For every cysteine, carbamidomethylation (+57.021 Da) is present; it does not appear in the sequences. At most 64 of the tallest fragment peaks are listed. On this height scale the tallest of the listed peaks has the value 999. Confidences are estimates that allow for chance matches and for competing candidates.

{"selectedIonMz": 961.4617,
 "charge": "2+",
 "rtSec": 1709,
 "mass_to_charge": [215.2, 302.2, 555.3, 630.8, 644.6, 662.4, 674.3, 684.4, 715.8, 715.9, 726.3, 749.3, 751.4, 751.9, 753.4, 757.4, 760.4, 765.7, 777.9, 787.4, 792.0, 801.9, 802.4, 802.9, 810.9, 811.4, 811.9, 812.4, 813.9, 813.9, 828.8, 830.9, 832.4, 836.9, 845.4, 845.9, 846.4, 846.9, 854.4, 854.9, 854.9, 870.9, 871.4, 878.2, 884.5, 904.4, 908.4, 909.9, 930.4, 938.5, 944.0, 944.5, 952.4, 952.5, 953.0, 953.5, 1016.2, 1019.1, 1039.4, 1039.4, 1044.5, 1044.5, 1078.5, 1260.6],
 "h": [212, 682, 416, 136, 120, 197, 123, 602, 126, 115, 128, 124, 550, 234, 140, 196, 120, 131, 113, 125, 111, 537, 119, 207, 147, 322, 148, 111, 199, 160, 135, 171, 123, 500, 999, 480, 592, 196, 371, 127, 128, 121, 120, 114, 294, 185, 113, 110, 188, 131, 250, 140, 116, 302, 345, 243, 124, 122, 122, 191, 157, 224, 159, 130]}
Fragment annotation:
* 215.2 = y2 +PV
* 302.2 = y3 +S
* 662.4 = y7
* 555.3 = b5
* 684.4 = b6 +E
* 884.5 = b8 +SL
* 1044.5 = b9 +C
* 1260.6 = b11 +SE
* 854.4 = b16^2
* 753.4 = b7-H2O
* 953.0 = parent-H2O^2
Leading candidate: RADLVESLCSESTATSPV, confident, 99%
Modified residues: only the fixed ones; Formula: C78H132N22O32S; Precursor error: -0.5 ppm; Intensity explained: 25%; Bonds covered: 7 of 17; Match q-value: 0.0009; Protein match: Tumor necrosis factor receptor superfamily member 16 (NGFR, P08138); Protein positions: 410-427; Observed mass: 1920.909 Da; Cleavage: one end was not made by the enzyme; Stretches of unproven order: R1-V5, S7-L8, S10-E11, S12-T15, P17-V18

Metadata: The sample was taken from Homo sapiens. Experimental condition: material: neural retina; clinical group: healthy (no visual impairment). The protease used was chymotrypsin. Instrument = timsTOF Pro 2. MS2 resolution: low (0.5 m/z tolerance).